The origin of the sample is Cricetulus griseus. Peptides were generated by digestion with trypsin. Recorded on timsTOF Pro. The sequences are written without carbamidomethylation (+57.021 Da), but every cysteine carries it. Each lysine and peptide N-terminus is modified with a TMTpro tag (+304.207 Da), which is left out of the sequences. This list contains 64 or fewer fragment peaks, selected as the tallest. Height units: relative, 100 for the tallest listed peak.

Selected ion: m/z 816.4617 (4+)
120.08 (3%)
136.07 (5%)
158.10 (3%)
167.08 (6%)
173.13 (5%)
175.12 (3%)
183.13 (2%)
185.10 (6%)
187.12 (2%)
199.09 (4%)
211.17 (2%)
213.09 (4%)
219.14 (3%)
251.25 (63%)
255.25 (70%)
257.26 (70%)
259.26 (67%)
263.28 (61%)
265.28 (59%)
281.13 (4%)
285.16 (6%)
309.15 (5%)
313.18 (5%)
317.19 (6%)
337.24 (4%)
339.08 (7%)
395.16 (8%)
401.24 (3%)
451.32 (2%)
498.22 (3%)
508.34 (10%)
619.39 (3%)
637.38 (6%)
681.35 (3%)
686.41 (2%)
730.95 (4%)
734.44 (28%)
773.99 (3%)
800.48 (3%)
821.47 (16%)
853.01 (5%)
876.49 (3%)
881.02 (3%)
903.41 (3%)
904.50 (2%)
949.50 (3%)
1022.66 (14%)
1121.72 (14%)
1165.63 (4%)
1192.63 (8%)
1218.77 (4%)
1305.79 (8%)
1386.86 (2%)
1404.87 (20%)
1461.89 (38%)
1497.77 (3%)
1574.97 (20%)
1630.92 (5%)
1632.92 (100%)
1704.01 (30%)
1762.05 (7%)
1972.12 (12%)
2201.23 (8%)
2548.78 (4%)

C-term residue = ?
The residue is lysine (K).

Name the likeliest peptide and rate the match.
IKGDVPSVGLEGPDIDLQSPEGK
Est. probability: 99%

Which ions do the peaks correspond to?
{"451.32": "y1", "508.34": "y2", "637.38": "y3", "734.44": "y4", "821.47": "y5", "1022.66": "b4", "1121.72": "b5", "1218.77": "b6", "1404.87": "b8", "1461.89": "b9", "1574.97": "b10", "1704.01": "b11", "881.02": "b12 2+", "2201.23": "b16", "1386.86": "b8-H2O"}

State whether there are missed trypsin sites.
1 missed, following K2.